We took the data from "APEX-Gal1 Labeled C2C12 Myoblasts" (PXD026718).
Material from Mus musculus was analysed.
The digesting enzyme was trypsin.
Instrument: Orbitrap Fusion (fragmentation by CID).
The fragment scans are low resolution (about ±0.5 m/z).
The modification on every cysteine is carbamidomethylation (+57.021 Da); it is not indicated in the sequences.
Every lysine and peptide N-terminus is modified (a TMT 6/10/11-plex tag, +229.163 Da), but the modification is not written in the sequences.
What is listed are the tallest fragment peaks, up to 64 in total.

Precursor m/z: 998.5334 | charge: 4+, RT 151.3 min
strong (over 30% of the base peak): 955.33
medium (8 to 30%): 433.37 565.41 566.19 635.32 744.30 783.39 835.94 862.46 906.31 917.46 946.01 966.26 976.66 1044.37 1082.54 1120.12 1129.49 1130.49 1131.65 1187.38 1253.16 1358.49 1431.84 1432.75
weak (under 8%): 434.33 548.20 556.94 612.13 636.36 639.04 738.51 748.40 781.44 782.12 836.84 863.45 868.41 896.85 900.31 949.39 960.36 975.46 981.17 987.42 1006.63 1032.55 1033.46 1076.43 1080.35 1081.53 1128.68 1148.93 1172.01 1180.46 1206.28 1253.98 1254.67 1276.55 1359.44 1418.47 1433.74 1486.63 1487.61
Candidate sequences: {"SPVFLYEDHTGKPGPEEYPLFPGINLSDGK": "99%"}
Modified residues: only the fixed ones; Elemental formula: C177[13C]12H283N38[15N]3O53; Monoisotopic mass: 3990.1024 Da; Precursor error: +0.5 ppm; Matched intensity: 38%; Bond coverage: 12 of 29; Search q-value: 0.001; From protein: Collagen alpha-1(V) chain (Col5a1, O88207); Organism: Mus musculus; Order taken from the database: S1-D8, H9-K12, P13-Y18, P19-L20, G29-K30
Assignments:
  433.37 y2+
  548.20 y3+
  635.32 y4+
  748.40 y5+
  862.46 y6+
  975.46 y7+
  1032.55 y8+
  1129.49 y9+
  565.41 y9++
  1276.55 y10+
  639.04 y10++
  744.30 y12++
  1180.46 b8+
  917.46 b12++
  1253.16 b18++
  835.94 b18+++
  1358.49 b20++
  1431.84 b21++
  1187.38 y28-H2O+++ or b28+++
  434.33 y2+ isotope
  636.36 y4+ isotope
  863.45 y6+ isotope
  1130.49 y9+ isotope